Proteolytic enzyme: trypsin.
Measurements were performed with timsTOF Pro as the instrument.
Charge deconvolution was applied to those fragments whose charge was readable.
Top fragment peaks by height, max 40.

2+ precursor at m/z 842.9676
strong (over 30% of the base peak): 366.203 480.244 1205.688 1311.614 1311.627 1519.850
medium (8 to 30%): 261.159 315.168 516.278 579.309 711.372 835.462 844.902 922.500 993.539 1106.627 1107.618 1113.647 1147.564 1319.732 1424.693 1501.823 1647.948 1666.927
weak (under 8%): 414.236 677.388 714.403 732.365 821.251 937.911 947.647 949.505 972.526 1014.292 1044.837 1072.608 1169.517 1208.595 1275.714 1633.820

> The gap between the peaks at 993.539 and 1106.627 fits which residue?
That is a gap of 113.088, so it matches leucine or isoleucine (L/I) (residue mass 113.084).

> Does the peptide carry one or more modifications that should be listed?
Yes. Modification list: lactylation on K14.

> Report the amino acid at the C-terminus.
It is phenylalanine (F).

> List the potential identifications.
{"LSSLDVVHAALVNK[Lactyl]F": "fairly high"}

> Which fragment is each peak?
* 315.17 = NK[Lactyl] internal
* 366.20 = y(2)
* 414.24 = VNK[Lactyl] internal
* 480.24 = y(3)
* 579.31 = y(4)
* 714.40 = b(7)
* 922.50 = b(9)
* 993.54 = b(10)
* 1106.63 = b(11)
* 1205.69 = b(12)
* 1319.73 = b(13)
* 1519.85 = b(14)

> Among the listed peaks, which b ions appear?
b7, b9, b10, b11, b12, b13 and b14.